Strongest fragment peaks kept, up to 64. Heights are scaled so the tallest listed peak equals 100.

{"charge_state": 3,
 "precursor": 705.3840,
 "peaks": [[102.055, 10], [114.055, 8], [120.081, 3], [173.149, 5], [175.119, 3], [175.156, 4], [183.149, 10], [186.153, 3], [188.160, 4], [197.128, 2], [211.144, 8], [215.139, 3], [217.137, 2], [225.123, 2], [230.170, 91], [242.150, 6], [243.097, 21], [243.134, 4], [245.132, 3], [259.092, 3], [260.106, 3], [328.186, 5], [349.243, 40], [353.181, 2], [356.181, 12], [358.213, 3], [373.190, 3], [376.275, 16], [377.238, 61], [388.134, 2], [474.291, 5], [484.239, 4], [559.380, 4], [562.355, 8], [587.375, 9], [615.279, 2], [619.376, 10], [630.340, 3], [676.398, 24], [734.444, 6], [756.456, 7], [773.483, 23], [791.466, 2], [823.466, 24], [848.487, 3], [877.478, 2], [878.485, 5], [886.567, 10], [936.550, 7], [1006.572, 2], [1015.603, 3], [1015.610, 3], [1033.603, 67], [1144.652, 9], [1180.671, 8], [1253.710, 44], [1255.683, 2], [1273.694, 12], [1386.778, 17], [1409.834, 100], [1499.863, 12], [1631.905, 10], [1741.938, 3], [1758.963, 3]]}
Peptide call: (+42.01)-AELQMLLEEEIPSGK(+229.16)R
Probability: 0.99
Elemental formula: C89[13C]4H157N22[15N]O30S
Monoisotopic mass: 2113.1292 Da
Mass error: +0.5 ppm
Bond coverage: 12 of 15
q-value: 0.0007
Protein match: Abl interactor 1 (ABI1, Q8IZP0)
Protein positions: 2-17
Precursor neutral mass: 2113.130 Da
Order taken from the database: P12-K15
Peak assignments:
102.055,imm. E
114.055,b(1)+
175.119,y(1)+
230.170,cleaved tag
243.097,b(2)+
328.186,a(3)+
356.181,b(3)+
484.239,b(4)+
615.279,b(5)+
756.456,y(5)-NH3+
773.483,y(5)+
886.567,y(6)+
1015.610,y(7)+
1144.652,y(8)+
1255.683,y(9)-H2O+
1273.694,y(9)+
1386.778,y(10)+
1499.863,y(11)+
1741.938,y(13)-NH3+
1758.963,y(13)+

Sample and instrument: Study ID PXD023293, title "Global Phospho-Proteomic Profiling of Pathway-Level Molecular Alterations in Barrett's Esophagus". The material is from Homo sapiens. Sample details: material: esophageal biopsy; multiplexed: Barrett's esophagus, paired adjacent normal and non-Barrett's control biopsies. The digest was prepared with trypsin. Source instrument: Q Exactive HF-X. The peak lists were processed by MaxQuant, which moves fragments of known charge to their 1+ m/z.